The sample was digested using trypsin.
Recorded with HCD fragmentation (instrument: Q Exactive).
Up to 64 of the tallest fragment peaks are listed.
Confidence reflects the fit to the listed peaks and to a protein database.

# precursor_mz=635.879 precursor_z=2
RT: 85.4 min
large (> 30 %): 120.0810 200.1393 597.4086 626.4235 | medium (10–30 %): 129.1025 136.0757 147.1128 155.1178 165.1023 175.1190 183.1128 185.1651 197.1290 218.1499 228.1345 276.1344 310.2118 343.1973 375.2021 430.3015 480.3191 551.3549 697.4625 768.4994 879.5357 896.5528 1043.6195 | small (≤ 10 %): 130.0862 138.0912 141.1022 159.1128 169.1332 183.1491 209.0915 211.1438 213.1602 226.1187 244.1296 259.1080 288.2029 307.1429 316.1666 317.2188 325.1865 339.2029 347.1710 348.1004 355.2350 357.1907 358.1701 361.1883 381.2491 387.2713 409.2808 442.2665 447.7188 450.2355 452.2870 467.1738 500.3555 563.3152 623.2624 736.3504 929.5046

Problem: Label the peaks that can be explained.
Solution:
m/z 147.1128: y1 +K
m/z 218.1499: y2 +A
m/z 317.2188: y3 +V
m/z 430.3015: y4 +L
m/z 626.4235: y6 +PV
m/z 697.4625: y7 +A
m/z 768.4994: y8 +A
m/z 896.5528: y9 +Q
m/z 1043.6195: y10 +F
m/z 228.1345: b2 +NL
m/z 375.2021: b3 +F
m/z 129.1025: y1-H2O
m/z 130.0862: y1-NH3
m/z 879.5357: y9-NH3
m/z 357.1907: b3-H2O
m/z 200.1393: a2
m/z 169.1332: int PV-CO
m/z 185.1651: int VL-CO
m/z 197.1290: int PV
m/z 213.1602: int VL
m/z 276.1344: int FQ
m/z 310.2118: int PVL
m/z 339.2029: int AAPV
m/z 347.1710: int FQA
m/z 381.2491: int APVL
m/z 409.2808: int PVLV
m/z 480.3191: int PVLVA
m/z 120.0810: Imm-F

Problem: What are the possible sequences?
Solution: NLFQAAPVLVAK (0.99)

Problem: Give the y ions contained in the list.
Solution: y1, y2, y3, y4, y6, y7, y8, y9 and y10.